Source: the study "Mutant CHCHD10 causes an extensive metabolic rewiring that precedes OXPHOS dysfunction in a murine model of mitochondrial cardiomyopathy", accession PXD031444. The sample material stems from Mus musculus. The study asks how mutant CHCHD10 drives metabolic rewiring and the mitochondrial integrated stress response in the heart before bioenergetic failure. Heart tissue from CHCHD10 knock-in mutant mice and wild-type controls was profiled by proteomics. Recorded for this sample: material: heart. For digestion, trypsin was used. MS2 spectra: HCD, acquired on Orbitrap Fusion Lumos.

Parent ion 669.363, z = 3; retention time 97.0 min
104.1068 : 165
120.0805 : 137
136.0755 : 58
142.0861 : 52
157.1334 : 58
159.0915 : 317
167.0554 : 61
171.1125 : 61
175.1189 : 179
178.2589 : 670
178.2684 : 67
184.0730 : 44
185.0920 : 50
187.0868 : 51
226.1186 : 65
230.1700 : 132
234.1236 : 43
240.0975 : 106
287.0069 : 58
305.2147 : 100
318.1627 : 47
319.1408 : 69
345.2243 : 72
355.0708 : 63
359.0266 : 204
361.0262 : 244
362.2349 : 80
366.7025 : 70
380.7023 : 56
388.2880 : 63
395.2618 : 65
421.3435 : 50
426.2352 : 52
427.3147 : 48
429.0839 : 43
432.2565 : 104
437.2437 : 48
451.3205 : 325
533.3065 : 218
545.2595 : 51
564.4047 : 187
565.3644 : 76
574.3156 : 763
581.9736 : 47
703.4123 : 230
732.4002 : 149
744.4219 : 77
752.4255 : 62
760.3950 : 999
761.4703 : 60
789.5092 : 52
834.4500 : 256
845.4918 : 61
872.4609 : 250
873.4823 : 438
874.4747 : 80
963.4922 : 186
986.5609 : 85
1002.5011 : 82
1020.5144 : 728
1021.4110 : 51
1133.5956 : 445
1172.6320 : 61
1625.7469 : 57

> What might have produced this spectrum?
(+304.21)-GPDWILGEMK(+42.01)TSGLR [90%]

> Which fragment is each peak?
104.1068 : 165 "none"
120.0805 : 137 "none"
136.0755 : 58 "none"
142.0861 : 52 "none"
157.1334 : 58 "none"
159.0915 : 317 "imm. W"
167.0554 : 61 "none"
171.1125 : 61 "internal LG"
175.1189 : 179 "y1"
178.2589 : 670 "none"
178.2684 : 67 "none"
184.0730 : 44 "none"
185.0920 : 50 "none"
187.0868 : 51 "none"
226.1186 : 65 "none"
230.1700 : 132 "none"
234.1236 : 43 "none"
240.0975 : 106 "none"
287.0069 : 58 "none"
305.2147 : 100 "cleaved tag"
318.1627 : 47 "none"
319.1408 : 69 "none"
345.2243 : 72 "y3"
355.0708 : 63 "none"
359.0266 : 204 "none"
361.0262 : 244 "none"
362.2349 : 80 "b1"
366.7025 : 70 "none"
380.7023 : 56 "none"
388.2880 : 63 "none"
395.2618 : 65 "none"
421.3435 : 50 "none"
426.2352 : 52 "none"
427.3147 : 48 "none"
429.0839 : 43 "none"
432.2565 : 104 "y4"
437.2437 : 48 "none"
451.3205 : 325 "none"
533.3065 : 218 "y5"
545.2595 : 51 "none"
564.4047 : 187 "none"
565.3644 : 76 "none"
574.3156 : 763 "b3"
581.9736 : 47 "none"
703.4123 : 230 "y6"
732.4002 : 149 "a4"
744.4219 : 77 "none"
752.4255 : 62 "none"
760.3950 : 999 "b4"
761.4703 : 60 "none"
789.5092 : 52 "none"
834.4500 : 256 "y7"
845.4918 : 61 "none"
872.4609 : 250 "none"
873.4823 : 438 "b5"
874.4747 : 80 "none"
963.4922 : 186 "y8"
986.5609 : 85 "b6"
1002.5011 : 82 "y9-18"
1020.5144 : 728 "y9"
1021.4110 : 51 "none"
1133.5956 : 445 "y10"
1172.6320 : 61 "b8"
1625.7469 : 57 "none"

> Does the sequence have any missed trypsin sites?
Count: 0.

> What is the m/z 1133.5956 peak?
The ion y10 gives the peak at m/z 1133.5956; it corresponds to the last 10 residues (LGEMKTSGLR), charge 1+.